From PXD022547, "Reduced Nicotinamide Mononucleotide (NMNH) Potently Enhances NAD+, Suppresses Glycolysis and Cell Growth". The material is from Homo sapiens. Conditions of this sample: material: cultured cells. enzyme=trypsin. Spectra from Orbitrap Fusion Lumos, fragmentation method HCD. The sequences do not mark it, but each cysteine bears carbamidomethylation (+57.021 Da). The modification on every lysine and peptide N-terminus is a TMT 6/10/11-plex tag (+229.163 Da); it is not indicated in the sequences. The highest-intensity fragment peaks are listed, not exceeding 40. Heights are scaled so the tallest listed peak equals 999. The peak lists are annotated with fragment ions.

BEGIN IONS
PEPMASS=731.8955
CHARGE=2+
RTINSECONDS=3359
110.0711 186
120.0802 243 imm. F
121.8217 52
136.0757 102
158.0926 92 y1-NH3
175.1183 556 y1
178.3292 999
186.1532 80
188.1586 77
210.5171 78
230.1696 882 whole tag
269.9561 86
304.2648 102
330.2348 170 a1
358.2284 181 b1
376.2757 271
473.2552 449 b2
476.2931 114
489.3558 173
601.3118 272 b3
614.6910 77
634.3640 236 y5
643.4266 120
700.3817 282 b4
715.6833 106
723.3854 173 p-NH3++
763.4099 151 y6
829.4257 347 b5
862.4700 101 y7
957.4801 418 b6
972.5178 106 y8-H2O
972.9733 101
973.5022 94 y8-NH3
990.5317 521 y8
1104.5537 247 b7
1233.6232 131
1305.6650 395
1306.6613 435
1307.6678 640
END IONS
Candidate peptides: {"QDQVEQFLAR": "99%"}
Calculated mass: 1461.7779 Da
Intensity explained: 56%
Protein: 4-hydroxyphenylpyruvate dioxygenase-like protein (HPDL, Q96IR7)
Protein positions: 241-250
Taxon: Homo sapiens
Residues the ladder does not order: L8-A9